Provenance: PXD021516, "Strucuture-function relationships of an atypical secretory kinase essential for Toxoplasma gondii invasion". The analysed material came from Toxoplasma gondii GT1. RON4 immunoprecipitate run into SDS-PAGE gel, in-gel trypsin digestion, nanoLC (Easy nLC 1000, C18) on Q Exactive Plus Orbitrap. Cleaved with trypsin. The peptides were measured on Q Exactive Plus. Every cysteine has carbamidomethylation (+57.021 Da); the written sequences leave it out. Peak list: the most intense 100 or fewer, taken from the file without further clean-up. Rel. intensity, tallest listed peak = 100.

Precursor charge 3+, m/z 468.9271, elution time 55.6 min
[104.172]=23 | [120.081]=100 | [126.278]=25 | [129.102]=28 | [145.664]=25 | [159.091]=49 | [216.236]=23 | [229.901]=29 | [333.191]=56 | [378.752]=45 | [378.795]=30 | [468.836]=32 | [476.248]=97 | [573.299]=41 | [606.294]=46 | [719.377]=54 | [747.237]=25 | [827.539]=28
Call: KAFEPLLSWWK
Confidence: 99%
Mods: none
Elemental formula: C71H101N15O15
Calculated monoisotopic mass: 1403.7602 Da
Precursor mass error: -0.5 ppm
Cleavages seen: 5 of 10
Organism: Toxoplasma gondii
Observed mass: 1403.759 Da
Stretches of unproven order: K1-E4, S8-W9, W10-K11
Ions assigned: 333.191 y2, 606.294 y4, 719.377 y5, 476.248 b4, 573.299 b5, 129.102 y1-H2O, 120.081 F immonium, 159.091 W immonium